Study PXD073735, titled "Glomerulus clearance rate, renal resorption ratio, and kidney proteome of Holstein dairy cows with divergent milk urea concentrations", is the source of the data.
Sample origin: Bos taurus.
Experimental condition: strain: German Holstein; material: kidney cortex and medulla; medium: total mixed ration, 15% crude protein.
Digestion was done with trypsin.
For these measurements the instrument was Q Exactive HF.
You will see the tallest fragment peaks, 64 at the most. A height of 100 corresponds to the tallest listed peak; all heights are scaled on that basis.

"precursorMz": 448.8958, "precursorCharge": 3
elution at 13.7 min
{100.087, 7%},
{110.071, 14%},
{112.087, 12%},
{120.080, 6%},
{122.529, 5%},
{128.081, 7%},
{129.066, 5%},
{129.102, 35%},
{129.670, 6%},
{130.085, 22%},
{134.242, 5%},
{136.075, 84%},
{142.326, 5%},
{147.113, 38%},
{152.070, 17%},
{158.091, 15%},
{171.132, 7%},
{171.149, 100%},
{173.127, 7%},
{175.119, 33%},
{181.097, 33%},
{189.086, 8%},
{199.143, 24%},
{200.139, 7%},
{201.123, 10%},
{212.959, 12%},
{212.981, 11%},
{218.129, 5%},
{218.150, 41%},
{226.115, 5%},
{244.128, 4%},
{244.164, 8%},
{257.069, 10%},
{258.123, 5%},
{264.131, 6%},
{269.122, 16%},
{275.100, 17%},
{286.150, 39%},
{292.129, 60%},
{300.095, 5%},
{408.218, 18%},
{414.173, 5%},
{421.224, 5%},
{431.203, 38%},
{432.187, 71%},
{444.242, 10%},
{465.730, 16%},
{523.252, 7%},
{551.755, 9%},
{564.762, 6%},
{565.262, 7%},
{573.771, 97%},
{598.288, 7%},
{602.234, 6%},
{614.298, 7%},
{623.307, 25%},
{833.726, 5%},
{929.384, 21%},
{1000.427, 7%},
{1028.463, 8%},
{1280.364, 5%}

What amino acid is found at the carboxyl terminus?
Lysine, K.

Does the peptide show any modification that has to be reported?
None.

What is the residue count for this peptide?
12 residues in total.

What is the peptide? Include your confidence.
1. VVTDDNRTPEAK	almost certain

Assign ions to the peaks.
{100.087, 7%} ?,
{110.071, 14%} ?,
{112.087, 12%} imm R-17,
{120.080, 6%} ?,
{122.529, 5%} ?,
{128.081, 7%} ?,
{129.066, 5%} ?,
{129.102, 35%} y1-18,
{129.670, 6%} ?,
{130.085, 22%} y1-17,
{134.242, 5%} ?,
{136.075, 84%} ?,
{142.326, 5%} ?,
{147.113, 38%} y1,
{152.070, 17%} ?,
{158.091, 15%} ?,
{171.132, 7%} ?,
{171.149, 100%} a2,
{173.127, 7%} ?,
{175.119, 33%} ?,
{181.097, 33%} ?,
{189.086, 8%} ?,
{199.143, 24%} b2,
{200.139, 7%} y2-18,
{201.123, 10%} y2-17,
{212.959, 12%} ?,
{212.981, 11%} ?,
{218.129, 5%} ?,
{218.150, 41%} y2,
{226.115, 5%} ?,
{244.128, 4%} ?,
{244.164, 8%} ?,
{257.069, 10%} ?,
{258.123, 5%} ?,
{264.131, 6%} ?,
{269.122, 16%} ?,
{275.100, 17%} ?,
{286.150, 39%} ?,
{292.129, 60%} ?,
{300.095, 5%} ?,
{408.218, 18%} y7(2+),
{414.173, 5%} ?,
{421.224, 5%} ?,
{431.203, 38%} ?,
{432.187, 71%} ?,
{444.242, 10%} y4,
{465.730, 16%} y8(2+),
{523.252, 7%} y9(2+),
{551.755, 9%} ?,
{564.762, 6%} y10-18(2+),
{565.262, 7%} y10-17(2+),
{573.771, 97%} y10(2+),
{598.288, 7%} ?,
{602.234, 6%} ?,
{614.298, 7%} y11-18(2+),
{623.307, 25%} y11(2+),
{833.726, 5%} ?,
{929.384, 21%} ?,
{1000.427, 7%} ?,
{1028.463, 8%} y9-17,
{1280.364, 5%} ?

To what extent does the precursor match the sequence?
Calculated m/z: 448.8966; error: -1.9 ppm.

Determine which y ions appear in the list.
y1, y2, y4, y7, y8, y9, y10 and y11.

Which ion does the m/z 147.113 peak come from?
Ion y1 is the peak at m/z 147.113: the last residue (K), charge 1+.

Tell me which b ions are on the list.
b2.